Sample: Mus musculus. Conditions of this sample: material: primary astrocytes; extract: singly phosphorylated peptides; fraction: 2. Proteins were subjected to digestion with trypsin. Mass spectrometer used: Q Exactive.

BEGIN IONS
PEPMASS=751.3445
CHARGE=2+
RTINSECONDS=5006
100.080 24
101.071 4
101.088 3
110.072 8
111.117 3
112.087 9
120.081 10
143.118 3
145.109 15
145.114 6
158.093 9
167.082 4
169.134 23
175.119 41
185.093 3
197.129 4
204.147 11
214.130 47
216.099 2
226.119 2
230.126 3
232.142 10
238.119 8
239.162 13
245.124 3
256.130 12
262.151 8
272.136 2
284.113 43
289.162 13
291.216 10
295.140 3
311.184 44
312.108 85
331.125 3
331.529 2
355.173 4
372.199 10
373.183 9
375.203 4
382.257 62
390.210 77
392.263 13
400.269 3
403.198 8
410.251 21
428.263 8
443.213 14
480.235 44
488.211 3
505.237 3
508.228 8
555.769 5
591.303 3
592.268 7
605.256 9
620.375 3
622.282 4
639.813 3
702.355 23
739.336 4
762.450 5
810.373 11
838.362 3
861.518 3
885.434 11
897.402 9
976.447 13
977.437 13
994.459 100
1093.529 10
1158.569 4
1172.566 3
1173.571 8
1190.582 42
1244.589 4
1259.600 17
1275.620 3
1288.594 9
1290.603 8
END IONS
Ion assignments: 175.12 y1 +R, 262.15 y2 +S, 390.21 y3 +Q, 505.24 y4 +D, 592.27 y5 +S, 739.34 y6 +F, 810.37 y7 +A, 897.40 y8 +S, 994.46 y9 +P, 1093.53 y10 +V, 1190.58 y11 +P, 312.11 b1 +(+144.10)-S(+79.97), 508.23 b3 +PV, 158.09 y1-NH3, 245.12 y2-NH3, 372.20 y3-H2O, 373.18 y3-NH3, 488.21 y4-NH3, 976.45 y9-H2O, 977.44 y9-NH3, 1172.57 y11-H2O, 311.18 b2-H3PO4, 410.25 b3-H3PO4, 284.11 a1, 480.24 a3, 702.36 p-H3PO4++, 167.08 int. PS-H2O, 169.13 int. PV-CO, 185.09 int. PS, 197.13 int. PV, 216.10 int. QS, 238.12 int. PSA-H2O, 256.13 int. PSA, 331.13 int. SDQ, 403.20 int. PSAF, 605.26 int. PSAFSD, 101.07 imm(Q), 112.09 imm(R-NH3), 120.08 imm(F), 145.11 cleaved tag
Interpretation: (+144.10)-S(+79.97)PVPSAFSDQSR
Match confidence: 0.99
Modifications: an iTRAQ 4-plex tag on the N-terminus and phosphorylation on S1
Calculated monoisotopic mass: 1500.6732 Da
Mass error: +0.8 ppm
Cleavages seen: 11 of 11
Neutral mass: 1500.674 Da